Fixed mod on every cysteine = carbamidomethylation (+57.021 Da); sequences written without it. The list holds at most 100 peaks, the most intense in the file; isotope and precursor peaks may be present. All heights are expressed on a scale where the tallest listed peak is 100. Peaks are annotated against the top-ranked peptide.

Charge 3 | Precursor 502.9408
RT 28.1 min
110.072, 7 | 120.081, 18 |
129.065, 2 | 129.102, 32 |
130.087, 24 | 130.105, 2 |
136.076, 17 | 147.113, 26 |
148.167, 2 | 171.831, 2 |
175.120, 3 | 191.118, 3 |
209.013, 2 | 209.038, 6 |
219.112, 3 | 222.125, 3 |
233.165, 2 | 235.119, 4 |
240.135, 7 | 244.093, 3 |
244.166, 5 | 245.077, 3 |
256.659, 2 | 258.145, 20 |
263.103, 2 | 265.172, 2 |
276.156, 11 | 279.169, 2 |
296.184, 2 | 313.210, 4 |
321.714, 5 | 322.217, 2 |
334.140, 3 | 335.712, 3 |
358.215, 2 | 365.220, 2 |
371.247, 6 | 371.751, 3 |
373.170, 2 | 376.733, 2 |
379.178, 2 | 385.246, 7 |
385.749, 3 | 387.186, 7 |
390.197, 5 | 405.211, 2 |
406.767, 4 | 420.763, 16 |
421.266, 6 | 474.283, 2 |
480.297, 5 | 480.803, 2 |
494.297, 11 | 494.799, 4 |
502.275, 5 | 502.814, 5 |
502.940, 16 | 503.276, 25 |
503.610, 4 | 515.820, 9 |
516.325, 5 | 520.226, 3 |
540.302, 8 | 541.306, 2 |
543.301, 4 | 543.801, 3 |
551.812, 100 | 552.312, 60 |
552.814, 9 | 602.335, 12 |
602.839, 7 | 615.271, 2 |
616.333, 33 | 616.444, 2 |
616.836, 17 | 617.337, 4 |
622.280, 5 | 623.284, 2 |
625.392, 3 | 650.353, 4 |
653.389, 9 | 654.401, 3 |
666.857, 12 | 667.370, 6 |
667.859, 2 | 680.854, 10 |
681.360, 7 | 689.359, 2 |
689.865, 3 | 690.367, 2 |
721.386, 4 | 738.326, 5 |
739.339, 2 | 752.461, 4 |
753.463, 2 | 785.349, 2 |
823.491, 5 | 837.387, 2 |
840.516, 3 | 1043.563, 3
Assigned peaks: imm F at 120.081 | y1-H2O at 129.102 | y1-NH3 at 130.087 | y1-H2O M+1 at 130.105 | y1 at 147.113 | int. AF-CO at 191.118 | int. AF at 219.112 | int. DE at 245.077 | y2-H2O at 258.145 | int. FD at 263.103 | y2 at 276.156 | b4 2+ at 279.169 | b2-NH3 at 296.184 | b2 at 313.210 | int. AFD at 334.140 | b5 2+ at 335.712 | int. PFI at 358.215 | b6-NH3 2+ at 376.733 | b6 2+ at 385.246 | b6 2+ M+1 at 385.749 | y3-H2O at 387.186 | b7 2+ at 420.763 | b7 2+ M+1 at 421.266 | b8 2+ at 494.297 | b8 2+ M+1 at 494.799 | p 3+ at 502.940 | p 3+ M+1 at 503.276 | p 3+ M+2 at 503.610 | y4 at 520.226 | b4-NH3 at 540.302 | b4-NH3 M+1 at 541.306 | b9-NH3 2+ at 543.301 | b9-NH3 2+ M+1 at 543.801 | b9 2+ at 551.812 | b9 2+ M+1 at 552.312 | b9 2+ M+2 at 552.814 | b10 2+ at 616.333 | b10 2+ M+1 at 616.836 | b10 2+ M+2 at 617.337 | b5-NH3 at 653.389 | y11-H2O 2+ at 666.857 | b11 2+ at 680.854 | b11 2+ M+1 at 681.360 | y6 at 738.326 | b6-NH3 at 752.461 | b6-NH3 M+1 at 753.463 | b7-NH3 at 823.491 | b7 at 840.516
Assignment: RRPFIVAFDEEK
Assignment confidence: 99%
Other possibilities: none
PTMs: none; Formula: C69H107N19O19; Precursor mass error: +1.0 ppm; Bonds covered: 9 of 11; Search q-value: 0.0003; Species: Trichuris suis; Order not shown by the fragments: P3-F4

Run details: organism=Trichuris suis. Proteins were cut into peptides with trypsin. Spectra were acquired on Q Exactive.